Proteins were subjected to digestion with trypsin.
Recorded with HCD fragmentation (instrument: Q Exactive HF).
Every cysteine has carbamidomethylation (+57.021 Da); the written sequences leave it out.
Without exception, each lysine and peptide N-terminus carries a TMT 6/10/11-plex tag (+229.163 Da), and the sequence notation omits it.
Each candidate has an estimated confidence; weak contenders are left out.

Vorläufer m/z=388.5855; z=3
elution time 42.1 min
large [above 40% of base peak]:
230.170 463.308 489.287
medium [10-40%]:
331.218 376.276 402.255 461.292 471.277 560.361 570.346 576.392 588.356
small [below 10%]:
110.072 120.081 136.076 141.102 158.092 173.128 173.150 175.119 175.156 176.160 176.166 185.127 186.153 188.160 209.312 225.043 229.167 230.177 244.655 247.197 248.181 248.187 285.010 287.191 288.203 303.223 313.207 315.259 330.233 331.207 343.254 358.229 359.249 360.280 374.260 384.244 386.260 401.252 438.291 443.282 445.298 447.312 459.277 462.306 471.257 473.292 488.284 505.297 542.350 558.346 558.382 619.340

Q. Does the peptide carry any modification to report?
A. None to report.

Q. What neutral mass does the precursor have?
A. 1162.735 Da, obtained as 3 × (m/z − 1.00728).

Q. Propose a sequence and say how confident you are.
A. TASVLSK (probable)

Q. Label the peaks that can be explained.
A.
y1: 376.28
y2: 463.31
y3: 576.39
b1: 331.22
b2: 402.26
b3: 489.29
b4: 588.36
y1-NH3: 359.25
y2-H2O: 445.30
y3-H2O: 558.38
b2-H2O: 384.24
b3-H2O: 471.28
b4-H2O: 570.35
a1: 303.22
a2: 374.26
a3: 461.29
a4: 560.36
cleaved tag: 230.17

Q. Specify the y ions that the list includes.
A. y1, y2 and y3.

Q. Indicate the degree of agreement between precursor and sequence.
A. Error +1.7 ppm vs. calculated m/z 388.5848.